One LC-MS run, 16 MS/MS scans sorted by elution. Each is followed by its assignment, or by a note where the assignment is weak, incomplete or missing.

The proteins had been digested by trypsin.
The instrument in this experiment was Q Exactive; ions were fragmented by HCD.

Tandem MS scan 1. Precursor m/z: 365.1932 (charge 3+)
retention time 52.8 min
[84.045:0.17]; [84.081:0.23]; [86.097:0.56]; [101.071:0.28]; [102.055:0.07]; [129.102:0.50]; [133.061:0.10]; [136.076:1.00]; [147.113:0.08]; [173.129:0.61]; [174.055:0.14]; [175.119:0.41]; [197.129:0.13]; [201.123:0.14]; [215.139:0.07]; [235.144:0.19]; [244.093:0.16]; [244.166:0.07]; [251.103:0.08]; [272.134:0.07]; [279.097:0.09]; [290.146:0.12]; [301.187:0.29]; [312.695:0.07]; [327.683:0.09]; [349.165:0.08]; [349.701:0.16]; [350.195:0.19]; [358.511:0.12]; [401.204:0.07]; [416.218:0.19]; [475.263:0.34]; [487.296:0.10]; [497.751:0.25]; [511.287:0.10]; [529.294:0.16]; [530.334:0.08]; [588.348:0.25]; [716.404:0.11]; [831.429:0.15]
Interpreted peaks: y1 +R at 175.12, y2 +D at 290.15, y3 +K[Carbamidomethyl] at 475.26, y4 +I at 588.35, y5 +Q at 716.40, y6 +D at 831.43, y6^2 at 416.22, y7^2 +Y at 497.75, y2-18 at 272.13, y5-18^2 at 349.70, y5-17^2 at 350.20, a2 at 235.14, internal-DQ at 244.09, internal-YD-28 at 251.10, internal-YD at 279.10, Q-17 immonium at 84.05, L/I immonium at 86.10, Q immonium at 101.07, Y immonium at 136.08
Candidate sequences:
#1 VYDQIK[Carbamidomethyl]DR (0.75)

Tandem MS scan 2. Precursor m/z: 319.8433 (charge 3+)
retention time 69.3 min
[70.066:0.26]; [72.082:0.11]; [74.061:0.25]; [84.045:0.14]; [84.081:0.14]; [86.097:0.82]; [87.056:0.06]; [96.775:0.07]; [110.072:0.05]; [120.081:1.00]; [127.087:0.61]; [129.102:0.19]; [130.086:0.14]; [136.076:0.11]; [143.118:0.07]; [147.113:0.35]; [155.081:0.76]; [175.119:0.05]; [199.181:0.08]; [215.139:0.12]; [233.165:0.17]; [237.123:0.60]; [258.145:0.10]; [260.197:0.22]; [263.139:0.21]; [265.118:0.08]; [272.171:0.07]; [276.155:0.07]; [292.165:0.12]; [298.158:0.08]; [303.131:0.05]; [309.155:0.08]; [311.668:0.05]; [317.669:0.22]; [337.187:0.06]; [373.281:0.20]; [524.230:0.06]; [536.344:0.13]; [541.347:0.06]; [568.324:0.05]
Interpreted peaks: no ion series assigned
Candidate sequences: none found

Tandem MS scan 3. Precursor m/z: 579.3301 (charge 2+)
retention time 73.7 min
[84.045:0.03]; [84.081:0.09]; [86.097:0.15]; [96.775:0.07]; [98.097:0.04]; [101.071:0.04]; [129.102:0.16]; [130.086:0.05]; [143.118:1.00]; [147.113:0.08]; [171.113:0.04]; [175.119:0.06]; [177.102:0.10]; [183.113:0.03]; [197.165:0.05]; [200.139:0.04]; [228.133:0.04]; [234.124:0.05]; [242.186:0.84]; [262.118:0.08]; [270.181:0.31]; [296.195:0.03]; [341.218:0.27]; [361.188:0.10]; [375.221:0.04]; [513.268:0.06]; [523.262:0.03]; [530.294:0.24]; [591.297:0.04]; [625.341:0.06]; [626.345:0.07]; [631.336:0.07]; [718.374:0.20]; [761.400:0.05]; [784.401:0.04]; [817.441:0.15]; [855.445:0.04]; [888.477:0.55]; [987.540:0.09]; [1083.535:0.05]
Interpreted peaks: y1 +K at 147.11, y5 at 530.29, y6 +T at 631.34, y7 +S at 718.37, y8 +V at 817.44, y9 +A at 888.48, y10 +V at 987.54, b1 +[Carbamidomethyl]-I at 171.11, b2 +V at 270.18, b3 +A at 341.22, y1-18 at 129.10, y1-17 at 130.09, y2-18 at 200.14, y5-17 at 513.27, a1 at 143.12, a2 at 242.19, K-17 immonium at 84.08, L/I immonium at 86.10
Candidate sequences:
#1 [Carbamidomethyl]-IVAVSTPTNAK (0.85)
Explained intensity: 80%
Order not fixed by the main ion series: P7-A10

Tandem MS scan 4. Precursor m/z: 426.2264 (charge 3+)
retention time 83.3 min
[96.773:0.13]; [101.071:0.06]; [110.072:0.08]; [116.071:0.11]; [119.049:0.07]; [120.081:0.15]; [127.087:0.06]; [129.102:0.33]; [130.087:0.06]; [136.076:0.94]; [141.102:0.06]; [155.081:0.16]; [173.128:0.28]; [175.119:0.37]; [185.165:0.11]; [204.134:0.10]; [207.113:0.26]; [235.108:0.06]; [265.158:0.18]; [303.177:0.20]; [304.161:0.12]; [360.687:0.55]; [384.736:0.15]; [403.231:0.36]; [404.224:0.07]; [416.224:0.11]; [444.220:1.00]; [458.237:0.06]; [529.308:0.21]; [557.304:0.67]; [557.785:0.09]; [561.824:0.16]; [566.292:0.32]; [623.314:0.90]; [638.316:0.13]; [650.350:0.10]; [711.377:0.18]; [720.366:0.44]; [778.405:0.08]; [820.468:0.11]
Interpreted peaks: y1 +R at 175.12, y2 +E at 304.16, y3 +V at 403.23, y4 +Y at 566.29, y5 +G at 623.31, y6 +P at 720.37, y6^2 at 360.69, b4 at 444.22, b5 +L at 557.30, b7 +PG at 711.38, a4 at 416.22, a5 at 529.31, internal-PG-28 at 127.09, internal-PG at 155.08, Y immonium at 136.08
Candidate sequences:
#1 GRSE[Methyl]LPGYVER (0.45)
#2 GR[Methyl]SELPGYVER (0.40)
Positional isomers that this scan does not fully resolve.

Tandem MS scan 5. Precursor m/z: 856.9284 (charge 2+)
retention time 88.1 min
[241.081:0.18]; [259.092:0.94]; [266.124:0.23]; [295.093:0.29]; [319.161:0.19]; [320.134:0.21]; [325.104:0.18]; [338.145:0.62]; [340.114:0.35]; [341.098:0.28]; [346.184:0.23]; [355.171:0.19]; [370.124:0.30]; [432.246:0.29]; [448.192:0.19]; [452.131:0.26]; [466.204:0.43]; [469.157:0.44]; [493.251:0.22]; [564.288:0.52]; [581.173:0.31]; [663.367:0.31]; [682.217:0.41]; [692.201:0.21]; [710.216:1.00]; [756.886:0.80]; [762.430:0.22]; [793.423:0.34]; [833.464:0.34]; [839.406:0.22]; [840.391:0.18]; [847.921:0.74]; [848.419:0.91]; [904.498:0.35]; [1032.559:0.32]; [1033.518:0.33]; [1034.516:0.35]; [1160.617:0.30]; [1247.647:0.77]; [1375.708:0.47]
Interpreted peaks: no ion series assigned
Candidate sequences: unassigned

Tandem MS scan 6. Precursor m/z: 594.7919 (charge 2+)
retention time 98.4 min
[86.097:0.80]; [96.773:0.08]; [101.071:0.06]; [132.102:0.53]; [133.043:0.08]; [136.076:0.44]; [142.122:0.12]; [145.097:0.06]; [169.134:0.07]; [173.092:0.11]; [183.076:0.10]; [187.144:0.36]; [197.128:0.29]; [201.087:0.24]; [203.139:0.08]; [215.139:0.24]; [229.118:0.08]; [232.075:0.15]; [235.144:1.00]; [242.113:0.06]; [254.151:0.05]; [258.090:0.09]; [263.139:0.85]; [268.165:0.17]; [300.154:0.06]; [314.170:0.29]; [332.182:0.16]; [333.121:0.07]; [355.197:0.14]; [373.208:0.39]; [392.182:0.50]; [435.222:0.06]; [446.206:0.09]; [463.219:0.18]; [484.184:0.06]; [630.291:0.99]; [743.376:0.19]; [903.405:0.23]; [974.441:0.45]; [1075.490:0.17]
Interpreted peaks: no ion series assigned
Candidate sequences: no reliable match

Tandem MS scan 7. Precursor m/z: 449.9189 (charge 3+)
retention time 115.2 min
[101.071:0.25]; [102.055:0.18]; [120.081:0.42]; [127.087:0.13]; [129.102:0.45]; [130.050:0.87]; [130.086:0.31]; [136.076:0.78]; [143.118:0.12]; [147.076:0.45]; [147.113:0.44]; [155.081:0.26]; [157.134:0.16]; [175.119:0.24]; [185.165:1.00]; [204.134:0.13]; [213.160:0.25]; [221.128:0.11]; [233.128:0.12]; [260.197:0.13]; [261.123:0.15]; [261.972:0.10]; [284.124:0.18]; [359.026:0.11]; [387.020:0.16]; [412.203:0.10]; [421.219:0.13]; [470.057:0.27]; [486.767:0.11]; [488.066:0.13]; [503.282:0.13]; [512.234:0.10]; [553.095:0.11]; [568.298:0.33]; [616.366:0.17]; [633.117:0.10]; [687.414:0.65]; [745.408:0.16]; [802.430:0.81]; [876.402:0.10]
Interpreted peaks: y1 +K at 147.11, y2 +L at 260.20, y3^2 +F at 204.13, y9^2 at 486.77, y10^2 +Y at 568.30, b2 +VI at 213.16, y1-18 at 129.10, y1-17 at 130.09, a2 at 185.17, F immonium at 120.08, Y immonium at 136.08
Candidate sequences:
#1 VIYGTH[Carbamidomethyl]AAAFLK (0.35)

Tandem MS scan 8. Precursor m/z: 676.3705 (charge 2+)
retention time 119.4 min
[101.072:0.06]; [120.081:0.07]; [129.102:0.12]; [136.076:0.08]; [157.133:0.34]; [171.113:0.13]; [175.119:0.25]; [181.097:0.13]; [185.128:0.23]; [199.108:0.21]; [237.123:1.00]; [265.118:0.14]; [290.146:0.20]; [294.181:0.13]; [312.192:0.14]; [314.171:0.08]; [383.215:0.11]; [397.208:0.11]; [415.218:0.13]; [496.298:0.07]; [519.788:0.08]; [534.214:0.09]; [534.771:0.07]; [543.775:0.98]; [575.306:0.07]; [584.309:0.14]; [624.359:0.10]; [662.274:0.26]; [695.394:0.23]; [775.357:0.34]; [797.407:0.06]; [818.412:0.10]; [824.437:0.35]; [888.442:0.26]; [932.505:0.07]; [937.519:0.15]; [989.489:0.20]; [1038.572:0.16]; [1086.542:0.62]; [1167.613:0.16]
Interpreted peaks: no ion series assigned
Candidate sequences: unknown

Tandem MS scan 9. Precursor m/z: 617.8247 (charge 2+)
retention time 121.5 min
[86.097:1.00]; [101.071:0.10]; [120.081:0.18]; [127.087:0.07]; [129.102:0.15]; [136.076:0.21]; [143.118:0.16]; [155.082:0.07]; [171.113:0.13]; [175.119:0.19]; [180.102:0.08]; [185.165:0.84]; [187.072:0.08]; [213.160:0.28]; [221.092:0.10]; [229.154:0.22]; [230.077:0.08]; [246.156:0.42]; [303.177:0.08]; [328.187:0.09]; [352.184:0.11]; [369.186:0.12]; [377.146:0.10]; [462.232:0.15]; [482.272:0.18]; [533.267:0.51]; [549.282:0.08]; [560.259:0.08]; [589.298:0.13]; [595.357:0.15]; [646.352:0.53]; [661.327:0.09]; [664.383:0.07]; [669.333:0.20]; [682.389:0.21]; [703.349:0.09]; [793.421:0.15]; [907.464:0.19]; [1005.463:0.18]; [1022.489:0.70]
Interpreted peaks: y1 +R at 175.12, y2 +A at 246.16, y4 +TD at 462.23, y5 +A at 533.27, y6 +I at 646.35, y7 +F at 793.42, y8 +N at 907.46, y9 +D at 1022.49, b2 +VI at 213.16, b3 +D at 328.19, b5 +NF at 589.30, y9-17 at 1005.46, a2 at 185.17, internal-DA at 187.07, internal-DN at 230.08, internal-DNF at 377.15, L/I immonium at 86.10, F immonium at 120.08
Candidate sequences:
#1 VIDNFIATDAR (0.90)
Explained intensity: 68%
Order not fixed by the main ion series: V1-I2, T8-D9

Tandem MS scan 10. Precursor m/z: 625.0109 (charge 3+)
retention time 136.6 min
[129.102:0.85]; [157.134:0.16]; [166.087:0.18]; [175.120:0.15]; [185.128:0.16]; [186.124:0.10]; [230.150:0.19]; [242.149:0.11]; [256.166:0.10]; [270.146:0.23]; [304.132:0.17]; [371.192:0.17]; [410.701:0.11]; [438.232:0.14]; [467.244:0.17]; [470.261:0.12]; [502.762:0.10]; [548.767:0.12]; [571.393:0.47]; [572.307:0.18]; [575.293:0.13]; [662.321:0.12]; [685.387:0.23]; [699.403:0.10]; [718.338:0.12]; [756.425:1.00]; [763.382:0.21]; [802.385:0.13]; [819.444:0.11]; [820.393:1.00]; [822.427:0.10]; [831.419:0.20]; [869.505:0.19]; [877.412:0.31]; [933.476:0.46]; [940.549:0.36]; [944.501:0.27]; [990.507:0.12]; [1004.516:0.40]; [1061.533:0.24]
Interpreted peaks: y4 at 438.23, y5 +H at 575.29, y6 +S at 662.32, y7 +T at 763.38, y8 +G at 820.39, y8^2 at 410.70, y9 +I at 933.48, y9^2 at 467.24, y10 +A at 1004.52, y10^2 at 502.76, b2 +TK at 230.15, b5 +VD[Carbamidomethyl]A at 572.31, b6 +L at 685.39, b7 +A at 756.43, b8 +I at 869.51, b9 +A at 940.55, y1-18 at 129.10, y8-18 at 802.39, internal-AL-28 at 157.13, internal-AL at 185.13, internal-AIG at 242.15, internal-ALA at 256.17
Candidate sequences:
#1 TKVD[Carbamidomethyl]ALAIAIGTSHGAYK (0.60)
#2 [Carbamidomethyl]-TKVDALAIAIGTSHGAYK (0.05)
Positional isomers that this scan does not fully resolve.

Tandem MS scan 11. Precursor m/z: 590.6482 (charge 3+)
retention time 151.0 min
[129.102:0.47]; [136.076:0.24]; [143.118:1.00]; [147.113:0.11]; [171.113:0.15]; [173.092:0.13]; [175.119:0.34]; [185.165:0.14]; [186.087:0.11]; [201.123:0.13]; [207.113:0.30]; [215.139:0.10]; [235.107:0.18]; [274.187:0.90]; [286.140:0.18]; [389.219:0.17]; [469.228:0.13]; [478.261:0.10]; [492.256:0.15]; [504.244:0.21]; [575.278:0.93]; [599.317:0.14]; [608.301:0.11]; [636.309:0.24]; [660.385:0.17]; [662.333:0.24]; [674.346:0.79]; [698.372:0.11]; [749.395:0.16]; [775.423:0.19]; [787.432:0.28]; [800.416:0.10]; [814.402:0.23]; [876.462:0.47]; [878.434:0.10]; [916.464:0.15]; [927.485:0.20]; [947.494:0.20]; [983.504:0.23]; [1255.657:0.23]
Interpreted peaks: y1 +R at 175.12, y2 +V at 274.19, y3 +D at 389.22, y4 +D at 504.24, y5 +A at 575.28, y6 +V at 674.35, y7 +I at 787.43, y11 at 1255.66, y14^2 +DTK at 800.42, b1 +[Carbamidomethyl]-I at 171.11, b2 +D at 286.14, b8 at 983.50, b8^2 at 492.26, a1 at 143.12, internal-PELE at 469.23
Candidate sequences:
#1 [Carbamidomethyl]-IDTKPELEIVADDVR (0.85)
Explained intensity: 55%
Order not fixed by the main ion series: T3-K4, P5-E8

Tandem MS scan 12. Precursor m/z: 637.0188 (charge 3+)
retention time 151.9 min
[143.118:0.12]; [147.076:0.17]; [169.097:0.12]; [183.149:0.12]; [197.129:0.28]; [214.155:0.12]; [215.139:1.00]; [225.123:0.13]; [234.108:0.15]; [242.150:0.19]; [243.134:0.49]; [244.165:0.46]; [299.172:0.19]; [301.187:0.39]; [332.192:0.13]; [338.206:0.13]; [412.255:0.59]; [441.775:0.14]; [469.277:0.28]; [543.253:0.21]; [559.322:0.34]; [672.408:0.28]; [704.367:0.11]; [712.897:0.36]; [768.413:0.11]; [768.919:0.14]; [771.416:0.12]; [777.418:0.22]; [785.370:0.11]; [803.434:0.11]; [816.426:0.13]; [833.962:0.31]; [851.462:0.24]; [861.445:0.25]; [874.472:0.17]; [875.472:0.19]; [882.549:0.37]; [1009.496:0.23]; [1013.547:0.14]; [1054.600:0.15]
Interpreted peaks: y2 +PK at 244.17, y4 +PA at 412.26, y5 +F at 559.32, y6 +L at 672.41, y8 +PL at 882.55, y8^2 at 441.78, y10 +GD at 1054.60, y13^2 +GQK[Carbamidomethyl] at 712.90, y14^2 +E at 777.42, y15^2 +L at 833.96, b2 +EI at 243.13, y14-18^2 at 768.41, b2-18 at 225.12, b3-18 at 338.21, b9-18 at 1009.50, a2 at 215.14, internal-PA at 169.10, y14-18^2 isotope at 768.92
Candidate sequences:
#1 EILEGQK[Carbamidomethyl]GDPLLFPAPK (0.65)
#2 EILEGQKGD[Carbamidomethyl]PLLFPAPK (0.05)
Positional isomers that this scan does not fully resolve.

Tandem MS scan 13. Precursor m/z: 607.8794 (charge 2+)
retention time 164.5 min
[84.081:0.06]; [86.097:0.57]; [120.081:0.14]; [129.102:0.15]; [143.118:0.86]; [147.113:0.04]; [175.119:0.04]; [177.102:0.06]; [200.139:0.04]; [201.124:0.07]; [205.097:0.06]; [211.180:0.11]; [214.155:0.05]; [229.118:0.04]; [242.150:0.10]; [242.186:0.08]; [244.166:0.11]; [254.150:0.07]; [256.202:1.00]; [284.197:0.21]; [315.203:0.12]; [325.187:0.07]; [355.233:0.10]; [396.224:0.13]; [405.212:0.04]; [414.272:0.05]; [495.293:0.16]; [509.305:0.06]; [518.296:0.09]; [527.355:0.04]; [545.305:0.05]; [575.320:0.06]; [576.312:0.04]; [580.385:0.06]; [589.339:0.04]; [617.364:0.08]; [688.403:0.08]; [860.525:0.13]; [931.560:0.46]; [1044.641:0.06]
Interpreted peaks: y1 +K at 147.11, y2 +P at 244.17, y3 +A at 315.20, y4 +V at 414.27, y5 +L at 527.36, y8 +GYI at 860.53, y9 +A at 931.56, y10 +I at 1044.64, b2 +[Carbamidomethyl]-LI at 284.20, b3 +A at 355.23, b5 +GY at 575.32, b6 +I at 688.40, y1-18 at 129.10, a1 at 143.12, a2 at 256.20, internal-IAG at 242.15, internal-IAGY at 405.21, K-17 immonium at 84.08, L/I immonium at 86.10
Candidate sequences:
#1 [Carbamidomethyl]-LIAGYILVAPK (0.85)
Explained intensity: 74%
Order not fixed by the main ion series: G4-Y5

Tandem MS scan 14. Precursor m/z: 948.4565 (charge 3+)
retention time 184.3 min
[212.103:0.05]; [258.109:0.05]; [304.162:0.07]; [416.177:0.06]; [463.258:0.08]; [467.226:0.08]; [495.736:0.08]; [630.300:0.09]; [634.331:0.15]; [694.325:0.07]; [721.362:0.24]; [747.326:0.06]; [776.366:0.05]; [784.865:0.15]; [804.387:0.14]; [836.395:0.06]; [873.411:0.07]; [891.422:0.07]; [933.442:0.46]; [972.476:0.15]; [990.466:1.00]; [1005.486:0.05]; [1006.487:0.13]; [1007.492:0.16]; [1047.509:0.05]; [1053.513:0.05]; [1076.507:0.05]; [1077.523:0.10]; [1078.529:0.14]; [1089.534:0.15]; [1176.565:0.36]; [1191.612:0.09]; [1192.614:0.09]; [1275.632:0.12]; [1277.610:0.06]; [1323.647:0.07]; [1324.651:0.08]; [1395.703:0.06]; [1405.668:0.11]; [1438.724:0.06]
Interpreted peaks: y5 at 634.33, y6 +S at 721.36, y7 +D at 836.40, y8 +P at 933.44, y8^2 at 467.23, y9 +G at 990.47, y9^2 at 495.74, y10 +V at 1089.53, y11 +S at 1176.57, y12 +F at 1323.65, internal-EQ at 258.11, internal-GTEQ at 416.18, y12 isotope at 1324.65
Candidate sequences:
#1 PTQGNFLSLGTEQFFSVGPDSPTFNR (0.90)
Explained intensity: 55%
Cleavage: one end was not made by the enzyme
Order not fixed by the main ion series: P1-F14, P22-R26

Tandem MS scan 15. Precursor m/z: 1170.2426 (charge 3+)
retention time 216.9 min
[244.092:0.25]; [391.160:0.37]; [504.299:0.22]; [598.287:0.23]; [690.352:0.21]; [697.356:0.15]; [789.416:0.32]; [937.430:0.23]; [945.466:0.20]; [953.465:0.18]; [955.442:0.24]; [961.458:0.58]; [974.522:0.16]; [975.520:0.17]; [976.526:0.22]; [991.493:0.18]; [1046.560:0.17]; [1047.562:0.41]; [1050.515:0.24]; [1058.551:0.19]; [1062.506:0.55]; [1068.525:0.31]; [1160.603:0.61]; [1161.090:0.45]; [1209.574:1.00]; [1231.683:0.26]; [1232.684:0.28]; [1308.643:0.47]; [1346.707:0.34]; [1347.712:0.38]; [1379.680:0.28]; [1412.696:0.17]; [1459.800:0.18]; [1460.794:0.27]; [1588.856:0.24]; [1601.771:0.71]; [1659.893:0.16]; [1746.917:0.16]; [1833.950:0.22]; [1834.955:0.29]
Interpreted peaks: y7 at 789.42, y9 +GD at 961.46, y10 +T at 1062.51, y11 +F at 1209.57, y12 +V at 1308.64, y13 +A at 1379.68, y17^2 at 953.47, b28-17^2 at 1601.77, internal-GDA at 244.09
Candidate sequences:
#1 MAAC[Carbamidomethyl]LR[Methyl]DM[Oxidation]EIVLR[Methyl]YVTYAVFTGDASVLEDR (0.10)
#2 M[Oxidation]AAC[Carbamidomethyl]LRD[Methyl]ME[Methyl]IVLRYVTYAVFTGDASVLEDR (0.05)
#3 M[Oxidation]AAC[Carbamidomethyl]LRD[Methyl]MEIVLR[Methyl]YVTYAVFTGDASVLEDR (0.05)
#4 M[Oxidation]AAC[Carbamidomethyl]LR[Methyl]D[Methyl]MEIVLRYVTYAVFTGDASVLEDR (0.05)
Positional isomers that this scan does not fully resolve.

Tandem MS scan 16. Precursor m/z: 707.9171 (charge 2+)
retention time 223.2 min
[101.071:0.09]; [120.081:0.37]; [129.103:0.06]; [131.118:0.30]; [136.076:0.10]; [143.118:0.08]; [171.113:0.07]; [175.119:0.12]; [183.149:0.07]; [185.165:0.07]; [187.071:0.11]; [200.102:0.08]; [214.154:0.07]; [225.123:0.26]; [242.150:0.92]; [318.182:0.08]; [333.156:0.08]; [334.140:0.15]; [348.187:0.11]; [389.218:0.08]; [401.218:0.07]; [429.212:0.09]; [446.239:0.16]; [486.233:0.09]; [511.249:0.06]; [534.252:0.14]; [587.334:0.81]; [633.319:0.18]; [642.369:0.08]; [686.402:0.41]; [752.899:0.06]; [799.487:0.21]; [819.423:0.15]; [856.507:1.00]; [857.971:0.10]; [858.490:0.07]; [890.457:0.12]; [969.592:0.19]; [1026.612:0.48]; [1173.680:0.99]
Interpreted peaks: y1 +R at 175.12, y5 at 587.33, y6 +V at 686.40, y7 +L at 799.49, y8 +G at 856.51, y9 +L at 969.59, y10 +G at 1026.61, y11 +F at 1173.68, b1 +[Carbamidomethyl]-I at 171.11, b2 +A at 242.15, b3 +F at 389.22, b4 +G at 446.24, a1 at 143.12, a2 at 214.15, internal-FGL at 318.18, F immonium at 120.08
Candidate sequences:
#1 [Carbamidomethyl]-IAFGLGLVPAMLR (0.80)